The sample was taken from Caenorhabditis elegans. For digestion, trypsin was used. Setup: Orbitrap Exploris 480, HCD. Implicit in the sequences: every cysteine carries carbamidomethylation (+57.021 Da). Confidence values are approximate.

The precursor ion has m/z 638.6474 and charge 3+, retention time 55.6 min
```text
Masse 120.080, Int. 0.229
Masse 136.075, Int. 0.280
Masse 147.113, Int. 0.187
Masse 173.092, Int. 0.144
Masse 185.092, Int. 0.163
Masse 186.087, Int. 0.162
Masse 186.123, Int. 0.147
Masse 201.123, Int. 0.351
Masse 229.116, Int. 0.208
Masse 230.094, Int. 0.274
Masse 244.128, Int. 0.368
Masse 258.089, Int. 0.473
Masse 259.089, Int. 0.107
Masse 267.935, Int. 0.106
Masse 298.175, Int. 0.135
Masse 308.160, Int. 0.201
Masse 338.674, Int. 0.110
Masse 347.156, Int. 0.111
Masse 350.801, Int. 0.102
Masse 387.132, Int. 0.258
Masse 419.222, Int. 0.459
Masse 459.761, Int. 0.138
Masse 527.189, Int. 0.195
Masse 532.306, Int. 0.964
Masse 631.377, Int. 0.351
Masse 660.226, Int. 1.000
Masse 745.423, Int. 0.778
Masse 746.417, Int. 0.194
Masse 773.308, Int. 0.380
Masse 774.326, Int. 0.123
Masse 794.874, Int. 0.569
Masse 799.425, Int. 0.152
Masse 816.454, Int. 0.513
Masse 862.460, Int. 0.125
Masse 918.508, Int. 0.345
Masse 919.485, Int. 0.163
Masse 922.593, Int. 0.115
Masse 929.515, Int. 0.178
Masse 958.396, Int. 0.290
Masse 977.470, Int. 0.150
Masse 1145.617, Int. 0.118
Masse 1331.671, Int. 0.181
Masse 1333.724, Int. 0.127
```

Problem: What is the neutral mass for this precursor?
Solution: That works out to 1912.920 Da: (m/z − 1.00728) × 3.

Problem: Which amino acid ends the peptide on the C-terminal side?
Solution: K, lysine.

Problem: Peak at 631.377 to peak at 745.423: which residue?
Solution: The match is asparagine (N): gap 114.046, residue mass 114.043.

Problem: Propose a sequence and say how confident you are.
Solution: [Gln->pyro-Glu]-QTIPCEGTDLANVLNSAK
Reliability: very high

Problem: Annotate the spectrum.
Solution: y1 at 147.113, a2 at 185.092, AN internal at 186.087, y2-NH3 at 201.123, DL internal at 229.116, PC-CO internal at 230.094, PC internal at 258.089, a3 at 298.175, b3-H2O at 308.160, PCE internal at 387.132, y4 at 419.222, y5 at 532.306, y6 at 631.377, PCEGTD internal at 660.226, y7 at 745.423, y15²⁺ at 794.874, y8-NH3 at 799.425, y8 at 816.454, y11 at 1145.617, y13 at 1331.671

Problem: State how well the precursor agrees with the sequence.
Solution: The m/z calculates to 638.6473, so the error is +0.2 ppm.

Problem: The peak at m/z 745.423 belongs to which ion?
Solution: That's y7 at m/z 745.423, in other words the last 7 residues (NVLNSAK), charge 1+.

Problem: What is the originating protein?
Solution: Guanyl-specific ribonuclease pgl-3 (pgl-3, G5EBV6), residues 486 to 503.

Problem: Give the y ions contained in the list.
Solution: y1, y4, y5, y6, y7, y8, y11, y13 and y15.